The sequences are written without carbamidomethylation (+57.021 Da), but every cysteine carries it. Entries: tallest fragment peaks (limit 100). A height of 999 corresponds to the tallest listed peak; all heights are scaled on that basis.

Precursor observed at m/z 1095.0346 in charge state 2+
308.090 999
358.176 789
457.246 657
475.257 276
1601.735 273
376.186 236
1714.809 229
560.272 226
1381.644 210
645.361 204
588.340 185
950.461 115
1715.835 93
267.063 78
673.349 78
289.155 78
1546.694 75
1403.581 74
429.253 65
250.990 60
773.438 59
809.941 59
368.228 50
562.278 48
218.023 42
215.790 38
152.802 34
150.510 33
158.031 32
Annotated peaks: 289.16 = b2, 358.18 = b3-H2O, 376.19 = b3, 457.25 = b4-H2O, 475.26 = b4, 560.27 = y4, 588.34 = b5, 645.36 = b6, 673.35 = y5, 950.46 = y7, 1381.64 = y11, 1601.74 = y13, 1714.81 = y14
Peptide matches:
* [+27.9949]-IFSVLGYSNMVNYISYYK, probability 0.90
Modified residues: formylation on the N-terminus | Mass error: -0.2 ppm | Intensity explained: 66% | Bonds covered: 9 of 17 | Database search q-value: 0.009 | From protein: Putative vitellogenin-2 (A0A4D5RG15) | Protein positions: 1335-1352

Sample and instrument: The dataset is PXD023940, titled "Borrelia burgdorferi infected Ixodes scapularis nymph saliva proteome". Proteolysis was carried out with trypsin. Instrument = Q Exactive.